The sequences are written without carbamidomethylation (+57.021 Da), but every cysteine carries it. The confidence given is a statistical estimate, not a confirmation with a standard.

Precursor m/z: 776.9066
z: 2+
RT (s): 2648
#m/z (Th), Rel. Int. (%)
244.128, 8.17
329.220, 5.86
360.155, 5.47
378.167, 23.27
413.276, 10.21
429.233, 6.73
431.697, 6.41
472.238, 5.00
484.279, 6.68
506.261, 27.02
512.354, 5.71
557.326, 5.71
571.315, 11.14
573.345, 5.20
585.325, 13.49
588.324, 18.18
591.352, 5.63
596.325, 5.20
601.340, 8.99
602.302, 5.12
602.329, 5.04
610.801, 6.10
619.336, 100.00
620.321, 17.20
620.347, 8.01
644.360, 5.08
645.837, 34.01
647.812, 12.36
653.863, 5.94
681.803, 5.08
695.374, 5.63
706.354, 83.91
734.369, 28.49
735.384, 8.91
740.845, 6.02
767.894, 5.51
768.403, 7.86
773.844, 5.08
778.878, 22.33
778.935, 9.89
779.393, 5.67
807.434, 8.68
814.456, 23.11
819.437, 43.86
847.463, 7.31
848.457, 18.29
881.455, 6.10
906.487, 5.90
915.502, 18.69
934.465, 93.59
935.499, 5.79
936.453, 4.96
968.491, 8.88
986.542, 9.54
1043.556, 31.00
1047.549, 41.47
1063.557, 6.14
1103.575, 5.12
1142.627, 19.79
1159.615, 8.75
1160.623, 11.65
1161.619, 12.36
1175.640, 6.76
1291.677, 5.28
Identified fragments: DK internal at 244.13, b3-H2O at 360.16, b3 at 378.17, IDIS internal at 429.23, DKID internal at 472.24, b4 at 506.26, y10++ at 588.32, b5-H2O at 601.34, y5-NH3 at 602.30, y11++ at 645.84, y12++ at 695.37, y6 at 706.35, b6 at 734.37, prec-H2O++ at 767.89, prec-H2O++ iso1 at 768.40, y7 at 819.44, b7 at 847.46, y8 at 934.47, y9 at 1047.55, y10 at 1175.64
Likeliest peptide: YVDKIDISPYSPR, confident
PTMs: none
Formula: C71H109N17O22
Mass error: +3.4 ppm
Intensity explained: 48%
Protein match: Serine/threonine-protein kinase RIO1 (EDS130_LOCUS14216, A0A813XAW5)
Residues: 56-68
Observed mass: 1551.799 Da
Order not fixed by the main ion series: S8-R13

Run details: Sample organism: Adineta vaga. Experimental condition: material: whole animal soluble protein extract. Protein cleavage by trypsin. Instrument: timsTOF Pro.